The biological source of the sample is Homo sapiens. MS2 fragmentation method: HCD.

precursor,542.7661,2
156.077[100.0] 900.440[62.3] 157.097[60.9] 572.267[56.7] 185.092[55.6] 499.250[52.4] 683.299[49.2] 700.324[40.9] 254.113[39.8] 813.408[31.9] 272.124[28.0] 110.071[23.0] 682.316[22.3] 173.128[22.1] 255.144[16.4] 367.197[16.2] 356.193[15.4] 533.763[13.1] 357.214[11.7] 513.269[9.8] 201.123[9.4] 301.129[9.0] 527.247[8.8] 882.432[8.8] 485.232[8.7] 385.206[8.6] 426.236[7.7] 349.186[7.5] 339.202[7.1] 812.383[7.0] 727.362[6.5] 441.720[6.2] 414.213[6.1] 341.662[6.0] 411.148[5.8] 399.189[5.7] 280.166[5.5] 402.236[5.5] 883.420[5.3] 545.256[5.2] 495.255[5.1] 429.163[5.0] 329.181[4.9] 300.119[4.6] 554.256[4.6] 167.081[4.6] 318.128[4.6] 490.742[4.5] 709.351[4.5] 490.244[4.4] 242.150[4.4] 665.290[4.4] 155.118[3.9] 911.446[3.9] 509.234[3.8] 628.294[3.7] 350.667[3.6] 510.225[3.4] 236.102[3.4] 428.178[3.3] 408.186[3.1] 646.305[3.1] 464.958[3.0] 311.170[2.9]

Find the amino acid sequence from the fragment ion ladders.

Precursor (2+) at m/z 542.7661: neutral mass 1083.518 Da.

y series from the C-terminal end, starting value H2O + H+ (19.018):
y1 156.077: +137.059 = H
y2 255.144: +99.067 = V
y3 356.193: +101.049 = T
y4 485.232: +129.039 = E
y5 572.267: +87.035 = S
y6 700.324: +128.057 = Q
y7 813.408: +113.084 = L/I
y8 900.440: +87.032 = S
From the last y ion to the intact peptide (MH+): 184.08 = possibly P + S

We read the b series from the N-terminus, starting from a proton (1.007):
b2 185.092: +184.085 = possibly P + S
b3 272.124: +87.032 = S
b4 385.206: +113.082 = L/I
b5 513.269: +128.063 = Q

Together the steps give [184.085 Da]SLQSETVH, with each open stretch written as its mass. Mass does not tell L from I, so L stands for either.

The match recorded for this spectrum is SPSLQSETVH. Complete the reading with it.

184.085 Da is SP, whose residues add up to 184.085.
Whole peptide: calculated 1083.520 Da, measured 1083.518.

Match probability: 99%
Fragment matches:
ion	m/z
y1 +H	156.077
y2 +V	255.144
y3 +T	356.193
y4 +E	485.232
y5 +S	572.267
y6 +Q	700.324
y6++	350.667
y7 +L	813.408
y8 +S	900.440
y9++ +P	499.250
b2 +SP	185.092
b3 +S	272.124
b4 +L	385.206
b5 +Q	513.269
y5-H2O	554.256
y6-H2O	682.316
y6-NH3	683.299
y6-H2O++	341.662
y8-H2O	882.432
y8-NH3	883.420
y8-H2O++	441.720
y9-H2O++	490.244
y9-NH3++	490.742
b2-H2O	167.081
b3-H2O	254.113
b4-H2O	367.197
b5-H2O	495.255
b8-H2O	812.383
b9-H2O	911.446
a2	157.097
a4	357.214
precursor-H2O++	533.763
int(SL-CO)	173.128
int(SL)	201.123
int(LQ)	242.150
int(SET-H2O)	300.119
int(SLQ-H2O)	311.170
int(SET)	318.128
int(SLQ)	329.181
int(PSLQ)	426.236
imm. H	110.071